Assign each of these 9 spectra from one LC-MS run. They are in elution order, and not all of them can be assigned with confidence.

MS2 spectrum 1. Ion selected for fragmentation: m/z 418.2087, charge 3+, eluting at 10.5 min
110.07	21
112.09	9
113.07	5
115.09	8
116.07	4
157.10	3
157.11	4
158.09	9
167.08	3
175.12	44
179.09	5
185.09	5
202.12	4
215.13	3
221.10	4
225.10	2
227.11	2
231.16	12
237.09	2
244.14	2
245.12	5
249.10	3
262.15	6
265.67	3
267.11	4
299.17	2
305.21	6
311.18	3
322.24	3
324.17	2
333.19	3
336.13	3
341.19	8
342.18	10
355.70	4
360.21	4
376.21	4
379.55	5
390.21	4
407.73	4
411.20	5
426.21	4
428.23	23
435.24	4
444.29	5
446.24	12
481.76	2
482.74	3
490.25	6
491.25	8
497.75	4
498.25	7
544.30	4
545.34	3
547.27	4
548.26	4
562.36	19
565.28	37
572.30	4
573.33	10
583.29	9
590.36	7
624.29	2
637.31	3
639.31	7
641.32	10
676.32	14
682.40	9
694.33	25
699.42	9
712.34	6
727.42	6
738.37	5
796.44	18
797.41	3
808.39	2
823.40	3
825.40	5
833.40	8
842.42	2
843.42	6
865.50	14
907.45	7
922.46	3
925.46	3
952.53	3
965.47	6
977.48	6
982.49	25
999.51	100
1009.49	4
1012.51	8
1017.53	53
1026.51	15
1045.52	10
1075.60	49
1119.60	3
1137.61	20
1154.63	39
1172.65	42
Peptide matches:
1) [TMTpro]-REHS[Phospho]PSR 0.98
Modified residues: a TMTpro tag on the N-terminus and phosphorylation on S4
Calculated monoisotopic mass: 1251.6046 Da
Error: -0.3 ppm
Protein match: Pre-mRNA-splicing factor 38B (Prpf38b, Q80SY5)
Precursor neutral mass: 1251.604 Da
Order not fixed by the main ion series: S4-P5
Peak identities:
110.07 Imm-H
112.09 Imm-R-NH3
157.11 y1-H2O
158.09 y1-NH3
175.12 y1
231.16 b1 2+
244.14 y2-H2O
245.12 y2-NH3
262.15 y2
305.21 intact tag
341.19 y3-H2O
342.18 y3-NH3
355.70 b3-NH3 2+
428.23 y4-H3PO4
562.36 a2
565.28 y5-H3PO4
573.33 b2-NH3
590.36 b2
694.33 y6-H3PO4
699.42 a3
727.42 b3
796.44 b4-H3PO4

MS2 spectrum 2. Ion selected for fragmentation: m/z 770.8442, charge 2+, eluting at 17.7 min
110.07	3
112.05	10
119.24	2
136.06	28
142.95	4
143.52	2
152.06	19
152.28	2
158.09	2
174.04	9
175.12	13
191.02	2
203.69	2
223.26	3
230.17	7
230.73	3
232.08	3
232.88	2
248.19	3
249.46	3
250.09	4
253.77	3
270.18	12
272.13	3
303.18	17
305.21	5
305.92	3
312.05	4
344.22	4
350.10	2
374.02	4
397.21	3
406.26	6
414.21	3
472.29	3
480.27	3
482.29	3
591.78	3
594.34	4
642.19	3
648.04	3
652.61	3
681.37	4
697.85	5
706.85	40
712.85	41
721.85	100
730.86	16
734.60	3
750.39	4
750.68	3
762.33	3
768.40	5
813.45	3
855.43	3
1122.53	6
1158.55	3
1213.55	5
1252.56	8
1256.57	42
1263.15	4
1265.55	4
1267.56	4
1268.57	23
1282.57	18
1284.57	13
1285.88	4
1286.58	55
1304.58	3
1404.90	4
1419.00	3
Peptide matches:
1) [TMTpro]-TSTSSSS[Phospho]SEQR 0.55
2) [TMTpro]-TSTSSSSS[Phospho]EQR 0.40
Too few site-determining ions to place the modification firmly.
Protein match: Protein sprouty homolog 2 (Spry2, Q9QXV8)
Precursor neutral mass: 1539.674 Da
Peak identities for the leading candidate:
158.09 y1-NH3
175.12 y1
303.18 y2
305.21 intact tag
406.26 b1
414.21 y3-H2O
594.34 b3
681.37 b4
721.85 prec-H3PO4 2+
750.39 b5-H2O
762.33 prec-NH3 2+
768.40 b5
855.43 b6

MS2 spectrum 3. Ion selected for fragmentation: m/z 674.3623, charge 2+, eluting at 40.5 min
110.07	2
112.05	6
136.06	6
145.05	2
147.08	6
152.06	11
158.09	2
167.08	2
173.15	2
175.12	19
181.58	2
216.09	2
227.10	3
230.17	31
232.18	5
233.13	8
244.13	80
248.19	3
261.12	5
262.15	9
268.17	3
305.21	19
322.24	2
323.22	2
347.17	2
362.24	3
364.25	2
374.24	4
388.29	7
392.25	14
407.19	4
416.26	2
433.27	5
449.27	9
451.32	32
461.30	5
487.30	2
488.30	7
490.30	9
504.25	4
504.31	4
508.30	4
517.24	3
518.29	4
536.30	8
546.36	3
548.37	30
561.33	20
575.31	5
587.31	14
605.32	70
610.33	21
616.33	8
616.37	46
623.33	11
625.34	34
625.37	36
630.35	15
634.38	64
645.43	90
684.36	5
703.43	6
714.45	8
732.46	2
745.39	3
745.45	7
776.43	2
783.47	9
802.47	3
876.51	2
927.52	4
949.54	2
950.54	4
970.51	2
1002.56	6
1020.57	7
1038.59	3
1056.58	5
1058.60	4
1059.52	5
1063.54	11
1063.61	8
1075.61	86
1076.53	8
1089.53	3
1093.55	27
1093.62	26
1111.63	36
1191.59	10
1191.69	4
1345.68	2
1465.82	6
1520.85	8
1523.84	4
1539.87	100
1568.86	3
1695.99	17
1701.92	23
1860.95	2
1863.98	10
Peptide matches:
1) [TMTpro]-SGSS[Phospho]PPK[TMTpro] 0.98
Modified residues: a TMTpro tag on the N-terminus, phosphorylation on S4 and a TMTpro tag on K7
Calculated monoisotopic mass: 1346.7092 Da
Error: +0.6 ppm
Precursor neutral mass: 1346.710 Da
Order not fixed by the main ion series: none
Peak identities:
305.21 intact tag
364.25 a1
392.25 b1
449.27 b2
451.32 y1
508.30 a3
518.29 b3-H2O
536.30 b3
548.37 y2
605.32 b4-H3PO4
625.37 prec-H3PO4 2+
645.43 y3
714.45 y4-H3PO4

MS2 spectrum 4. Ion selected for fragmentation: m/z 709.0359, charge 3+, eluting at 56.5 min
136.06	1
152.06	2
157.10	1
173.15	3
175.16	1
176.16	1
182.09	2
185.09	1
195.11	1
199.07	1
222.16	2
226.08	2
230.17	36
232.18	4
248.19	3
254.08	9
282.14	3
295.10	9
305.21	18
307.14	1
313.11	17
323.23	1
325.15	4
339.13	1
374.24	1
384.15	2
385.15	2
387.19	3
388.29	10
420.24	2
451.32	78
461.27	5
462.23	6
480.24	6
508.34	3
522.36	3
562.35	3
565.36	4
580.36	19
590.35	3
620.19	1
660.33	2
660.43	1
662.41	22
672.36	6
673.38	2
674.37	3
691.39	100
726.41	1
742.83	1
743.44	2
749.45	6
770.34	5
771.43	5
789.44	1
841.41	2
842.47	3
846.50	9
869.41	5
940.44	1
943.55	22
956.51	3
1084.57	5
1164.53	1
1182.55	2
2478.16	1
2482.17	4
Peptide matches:
1) [TMTpro]-SS[Phospho]PNVANQPPSPGGK[TMTpro] 0.85
2) [TMTpro]-S[Phospho]SPNVANQPPSPGGK[TMTpro] 0.10
Too few site-determining ions to place the modification firmly.
Modified residues: a TMTpro tag on the N-terminus, phosphorylation on S2 and a TMTpro tag on K15
Calculated monoisotopic mass: 2124.0862 Da
Error: -0.1 ppm
Protein match: Afadin (Afdn, Q9QZQ1)
Precursor neutral mass: 2124.086 Da
Order not fixed by the main ion series: S1-N4, N7-Q8
Peak identities for the leading candidate:
282.14 PPS internal
305.21 intact tag
451.32 y1
461.27 b2-H3PO4
508.34 y2
565.36 y3
662.41 y4
672.36 b4-H3PO4
749.45 y5
770.34 b4
771.43 b5-H3PO4
841.41 a5
842.47 b6-H3PO4
846.50 y6
869.41 b5
940.44 b6
943.55 y7
956.51 b7-H3PO4
1084.57 b8-H3PO4
1164.53 b8-H2O
1182.55 b8

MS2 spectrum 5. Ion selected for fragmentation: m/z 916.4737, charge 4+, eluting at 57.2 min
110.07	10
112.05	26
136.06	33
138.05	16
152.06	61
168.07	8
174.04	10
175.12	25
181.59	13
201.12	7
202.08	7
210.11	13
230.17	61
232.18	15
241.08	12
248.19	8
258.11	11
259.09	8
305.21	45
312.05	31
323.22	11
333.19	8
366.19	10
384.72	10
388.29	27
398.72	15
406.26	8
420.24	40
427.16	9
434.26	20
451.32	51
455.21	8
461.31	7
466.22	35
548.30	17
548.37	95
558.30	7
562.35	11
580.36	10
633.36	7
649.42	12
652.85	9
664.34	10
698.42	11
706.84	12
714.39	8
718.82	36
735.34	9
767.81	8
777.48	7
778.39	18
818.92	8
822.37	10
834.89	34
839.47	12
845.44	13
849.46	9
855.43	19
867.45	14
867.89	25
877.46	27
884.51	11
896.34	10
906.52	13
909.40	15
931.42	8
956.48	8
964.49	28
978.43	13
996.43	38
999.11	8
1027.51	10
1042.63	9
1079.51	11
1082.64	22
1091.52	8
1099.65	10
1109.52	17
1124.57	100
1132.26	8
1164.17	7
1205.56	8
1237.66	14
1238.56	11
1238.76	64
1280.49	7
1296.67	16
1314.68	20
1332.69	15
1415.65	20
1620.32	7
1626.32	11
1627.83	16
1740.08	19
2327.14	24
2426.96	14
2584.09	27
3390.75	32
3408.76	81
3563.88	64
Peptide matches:
1) [TMTpro]-ENC[Carbamidomethyl]NSSIEENSGTVK[TMTpro]S[Phospho]PEK[TMTpro]EK[TMTpro] 0.95
Modified residues: a TMTpro tag on the N-terminus, carbamidomethylation on C3, a TMTpro tag on K15, phosphorylation on S16, a TMTpro tag on K19 and a TMTpro tag on K21
Calculated monoisotopic mass: 3661.8653 Da
Error: +0.1 ppm
Protein match: Nestin (Nes, Q6P5H2)
Precursor neutral mass: 3661.866 Da
Order not fixed by the main ion series: C3-N4, E9-S16, P17-K19
Peak identities:
305.21 intact tag
406.26 a1
434.26 b1
451.32 y1
548.30 b2
562.35 y2-H2O
580.36 y2
822.37 b4
909.40 b5
978.43 b6-H2O
996.43 b6
999.11 y10-H3PO4 2+
1042.63 y11-H3PO4 2+
1091.52 b7-H2O
1099.65 y12-H3PO4 2+
1109.52 b7
1164.17 y13-H3PO4 2+
1238.56 b8
1238.76 y5
1740.08 y7-H3PO4
2327.14 b16-H3PO4

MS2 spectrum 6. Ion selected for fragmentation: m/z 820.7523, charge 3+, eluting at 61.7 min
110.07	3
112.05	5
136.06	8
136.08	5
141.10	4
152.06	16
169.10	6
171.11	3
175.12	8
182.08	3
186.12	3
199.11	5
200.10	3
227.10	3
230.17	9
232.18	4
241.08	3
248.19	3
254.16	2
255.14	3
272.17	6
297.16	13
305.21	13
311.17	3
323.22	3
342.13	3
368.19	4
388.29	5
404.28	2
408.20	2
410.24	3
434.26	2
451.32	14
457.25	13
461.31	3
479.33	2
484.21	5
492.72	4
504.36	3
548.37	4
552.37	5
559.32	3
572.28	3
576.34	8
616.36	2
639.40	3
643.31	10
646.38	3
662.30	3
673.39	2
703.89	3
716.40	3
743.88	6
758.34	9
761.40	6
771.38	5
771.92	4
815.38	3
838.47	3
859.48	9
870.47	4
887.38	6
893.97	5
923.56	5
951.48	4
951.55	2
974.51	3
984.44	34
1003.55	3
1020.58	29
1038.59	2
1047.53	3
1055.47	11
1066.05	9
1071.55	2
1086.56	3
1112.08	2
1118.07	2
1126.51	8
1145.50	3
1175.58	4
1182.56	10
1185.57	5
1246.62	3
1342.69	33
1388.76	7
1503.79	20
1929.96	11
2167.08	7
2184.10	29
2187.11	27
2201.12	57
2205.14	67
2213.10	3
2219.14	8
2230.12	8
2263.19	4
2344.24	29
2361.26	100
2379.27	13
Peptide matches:
1) [TMTpro]-RDVYLS[Phospho]PRDDGYSTK[TMTpro] 0.95
Modified residues: a TMTpro tag on the N-terminus, phosphorylation on S6 and a TMTpro tag on K15
Calculated monoisotopic mass: 2459.2343 Da
Error: +0.3 ppm
Precursor neutral mass: 2459.235 Da
Order not fixed by the main ion series: V3-Y4, P7-D9, G11-Y12
Peak identities:
136.08 Imm-Y
305.21 intact tag
451.32 y1
461.31 b1
552.37 y2
559.32 b2-NH3
576.34 b2
639.40 y3
838.47 b4
859.48 y5
893.97 y13-H3PO4 2+
923.56 a5
951.48 y14-H3PO4 2+
951.55 b5
974.51 y6
1020.58 b6-H3PO4
1342.69 y9
1388.76 b9-H3PO4
1503.79 b10-H3PO4

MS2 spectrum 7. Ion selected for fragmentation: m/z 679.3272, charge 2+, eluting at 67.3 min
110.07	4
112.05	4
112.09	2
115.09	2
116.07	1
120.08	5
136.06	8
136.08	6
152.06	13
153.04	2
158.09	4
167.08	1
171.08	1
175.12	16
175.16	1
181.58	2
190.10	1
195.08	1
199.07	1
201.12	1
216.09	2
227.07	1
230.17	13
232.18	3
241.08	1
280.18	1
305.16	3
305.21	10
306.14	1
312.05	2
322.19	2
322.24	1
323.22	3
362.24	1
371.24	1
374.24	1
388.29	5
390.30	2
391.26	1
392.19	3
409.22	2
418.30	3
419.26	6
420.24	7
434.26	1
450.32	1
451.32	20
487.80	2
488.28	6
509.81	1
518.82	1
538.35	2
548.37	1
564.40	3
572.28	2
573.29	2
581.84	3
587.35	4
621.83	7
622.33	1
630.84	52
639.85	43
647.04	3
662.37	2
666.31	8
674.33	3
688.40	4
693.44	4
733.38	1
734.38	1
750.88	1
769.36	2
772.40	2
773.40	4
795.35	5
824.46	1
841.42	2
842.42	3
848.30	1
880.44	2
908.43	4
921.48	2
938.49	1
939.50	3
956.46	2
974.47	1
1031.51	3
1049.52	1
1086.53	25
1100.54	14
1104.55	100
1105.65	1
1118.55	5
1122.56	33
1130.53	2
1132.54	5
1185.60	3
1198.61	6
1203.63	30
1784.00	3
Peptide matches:
1) [TMTpro]-NS[Phospho]VTYSFR 0.90
Modified residues: a TMTpro tag on the N-terminus and phosphorylation on S2
Calculated monoisotopic mass: 1356.6400 Da
Error: -0.1 ppm
Protein match: IQ motif and SEC7 domain-containing protein 1 (Iqsec1, Q8R0S2)
Precursor neutral mass: 1356.640 Da
Order not fixed by the main ion series: V3-T4
Peak identities:
112.09 Imm-R-NH3
120.08 Imm-F
136.08 Imm-Y
158.09 y1-NH3
175.12 y1
305.16 y2-NH3
305.21 intact tag
322.19 y2
391.26 a1
392.19 y3-NH3
409.22 y3
419.26 b1
488.28 b2-H3PO4
572.28 y4
587.35 b3-H3PO4
688.40 b4-H3PO4
772.40 y6
841.42 y7-H3PO4
938.49 b6-H3PO4

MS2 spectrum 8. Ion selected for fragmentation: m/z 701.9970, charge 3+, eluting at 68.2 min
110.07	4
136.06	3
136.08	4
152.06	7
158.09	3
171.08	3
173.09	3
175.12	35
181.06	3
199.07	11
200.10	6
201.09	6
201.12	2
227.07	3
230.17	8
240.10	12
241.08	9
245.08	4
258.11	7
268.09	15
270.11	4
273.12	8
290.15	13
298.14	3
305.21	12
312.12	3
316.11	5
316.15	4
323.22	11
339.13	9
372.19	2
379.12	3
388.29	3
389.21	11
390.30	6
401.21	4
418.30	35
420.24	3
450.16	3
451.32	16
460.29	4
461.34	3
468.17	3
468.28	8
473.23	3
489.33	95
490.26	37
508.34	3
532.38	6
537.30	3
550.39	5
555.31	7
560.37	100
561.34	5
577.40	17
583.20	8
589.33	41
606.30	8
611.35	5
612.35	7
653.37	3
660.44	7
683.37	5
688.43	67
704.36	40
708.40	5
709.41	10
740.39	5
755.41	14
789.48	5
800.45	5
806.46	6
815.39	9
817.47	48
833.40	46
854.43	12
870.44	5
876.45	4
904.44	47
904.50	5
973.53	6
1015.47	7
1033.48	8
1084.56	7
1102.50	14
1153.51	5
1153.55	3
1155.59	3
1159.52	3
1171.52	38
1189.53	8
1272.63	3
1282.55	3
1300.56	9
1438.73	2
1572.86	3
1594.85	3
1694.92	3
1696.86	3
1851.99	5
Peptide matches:
1) [TMTpro]-LAAQESS[Phospho]EAEDVTVDR 0.99
Modified residues: a TMTpro tag on the N-terminus and phosphorylation on S7
Calculated monoisotopic mass: 2102.9694 Da
Error: -0.1 ppm
Protein match: WASH complex subunit 2 (Washc2, Q6PGL7)
Precursor neutral mass: 2102.969 Da
Order not fixed by the main ion series: none
Peak identities:
158.09 y1-NH3
173.09 EA-CO internal
175.12 y1
200.10 AQ internal
201.09 EA internal
201.12 VT internal
227.07 ED-H2O internal
240.10 QE-H2O internal
245.08 ED internal
258.11 QE internal
273.12 y2-NH3
290.15 y2
298.14 DVT-H2O internal
305.21 intact tag
316.11 AED internal
316.15 DVT internal
372.19 y3-NH3
389.21 y3
390.30 a1
418.30 b1
461.34 a2
473.23 y4-NH3
489.33 b2
490.26 y4
532.38 a3
560.37 b3
589.33 y5
660.44 a4
688.43 b4
704.36 y6
789.48 a5
800.45 b5-NH3
815.39 y7-H2O
817.47 b5
833.40 y7
904.44 y8
904.50 b6
973.53 b7-H3PO4
1015.47 y9-H2O
1033.48 y9
1102.50 y10-H3PO4
1189.53 y11-H3PO4

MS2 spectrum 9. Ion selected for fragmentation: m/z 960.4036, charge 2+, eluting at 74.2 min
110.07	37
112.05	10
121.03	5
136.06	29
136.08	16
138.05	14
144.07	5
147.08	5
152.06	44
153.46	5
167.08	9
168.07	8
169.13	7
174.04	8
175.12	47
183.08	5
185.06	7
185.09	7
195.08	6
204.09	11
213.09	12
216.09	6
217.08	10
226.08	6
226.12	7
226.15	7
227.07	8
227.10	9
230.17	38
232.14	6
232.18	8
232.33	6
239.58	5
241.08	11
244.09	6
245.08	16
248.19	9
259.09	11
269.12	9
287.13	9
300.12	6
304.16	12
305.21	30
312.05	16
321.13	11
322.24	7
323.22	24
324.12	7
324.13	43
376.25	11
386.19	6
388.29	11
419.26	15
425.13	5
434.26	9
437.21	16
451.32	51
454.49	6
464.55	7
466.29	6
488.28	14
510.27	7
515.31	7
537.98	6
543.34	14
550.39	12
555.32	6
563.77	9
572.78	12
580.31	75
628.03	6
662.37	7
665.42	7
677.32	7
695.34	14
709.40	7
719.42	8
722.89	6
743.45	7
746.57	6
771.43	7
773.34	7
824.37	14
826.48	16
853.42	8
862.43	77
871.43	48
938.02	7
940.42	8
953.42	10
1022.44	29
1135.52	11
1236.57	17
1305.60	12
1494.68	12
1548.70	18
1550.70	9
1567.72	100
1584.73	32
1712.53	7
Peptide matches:
1) [TMTpro]-NS[Phospho]TLS[Phospho]EEDYIER 0.98
Modified residues: a TMTpro tag on the N-terminus, phosphorylation on S2 and phosphorylation on S5
Calculated monoisotopic mass: 1918.7923 Da
Error: +0.2 ppm
Protein match: BCL2/adenovirus E1B 19 kDa protein-interacting protein 3 (Bnip3, O55003)
Precursor neutral mass: 1918.793 Da
Order not fixed by the main ion series: S2-S5, Y9-I10
Peak identities:
136.08 Imm-Y
175.12 y1
287.13 y2-NH3
304.16 y2
305.21 intact tag
419.26 b1
488.28 b2-H3PO4
580.31 y4
677.32 y5-H2O
695.34 y5
824.37 y6
953.42 y7
1022.44 y8-H3PO4
1135.52 y9-H3PO4
1236.57 y10-H3PO4

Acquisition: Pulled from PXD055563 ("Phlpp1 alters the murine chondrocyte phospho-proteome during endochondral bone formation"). The sample analysed here came from Mus musculus. Digestion of the proteins employed trypsin. The spectra were recorded on Orbitrap Fusion Lumos.